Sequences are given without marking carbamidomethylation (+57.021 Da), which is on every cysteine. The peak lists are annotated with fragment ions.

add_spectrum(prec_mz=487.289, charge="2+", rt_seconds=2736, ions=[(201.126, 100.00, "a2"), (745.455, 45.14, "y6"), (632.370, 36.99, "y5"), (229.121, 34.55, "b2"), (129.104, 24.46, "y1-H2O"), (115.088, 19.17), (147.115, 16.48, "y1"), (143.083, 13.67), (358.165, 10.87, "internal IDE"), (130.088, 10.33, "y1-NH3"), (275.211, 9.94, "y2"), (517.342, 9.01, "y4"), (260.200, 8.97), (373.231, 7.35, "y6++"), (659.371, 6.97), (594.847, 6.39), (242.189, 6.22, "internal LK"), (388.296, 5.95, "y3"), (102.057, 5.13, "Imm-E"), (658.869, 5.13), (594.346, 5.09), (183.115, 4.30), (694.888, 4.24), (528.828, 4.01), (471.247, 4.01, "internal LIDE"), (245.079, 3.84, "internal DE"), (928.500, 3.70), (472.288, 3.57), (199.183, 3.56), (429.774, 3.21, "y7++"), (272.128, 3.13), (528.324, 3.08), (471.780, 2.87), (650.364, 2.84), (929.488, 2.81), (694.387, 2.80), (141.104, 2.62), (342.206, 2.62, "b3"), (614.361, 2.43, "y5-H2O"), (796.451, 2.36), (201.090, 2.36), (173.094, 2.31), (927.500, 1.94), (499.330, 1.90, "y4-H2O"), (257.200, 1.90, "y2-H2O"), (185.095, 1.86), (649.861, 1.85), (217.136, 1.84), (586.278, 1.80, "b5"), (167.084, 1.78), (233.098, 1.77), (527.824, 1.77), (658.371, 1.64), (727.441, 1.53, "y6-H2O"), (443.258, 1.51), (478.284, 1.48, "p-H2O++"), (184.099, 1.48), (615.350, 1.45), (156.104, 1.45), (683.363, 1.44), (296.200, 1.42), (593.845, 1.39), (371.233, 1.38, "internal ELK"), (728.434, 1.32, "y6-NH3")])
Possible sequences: {"DLIDELKK": 0.95}
PTMs: none | Formula: C43H76N10O15 | Theoretical neutral mass: 972.5492 Da | Matched intensity: 71% | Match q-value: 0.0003

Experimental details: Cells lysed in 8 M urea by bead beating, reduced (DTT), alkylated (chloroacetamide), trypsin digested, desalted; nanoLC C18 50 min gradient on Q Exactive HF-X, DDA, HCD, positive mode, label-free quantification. Sample conditions: material: bacterial cells; medium: meat simulation medium; time: exponential growth phase. The protease used was trypsin. Spectra were acquired by HCD fragmentation; the instrument was Q Exactive HF-X.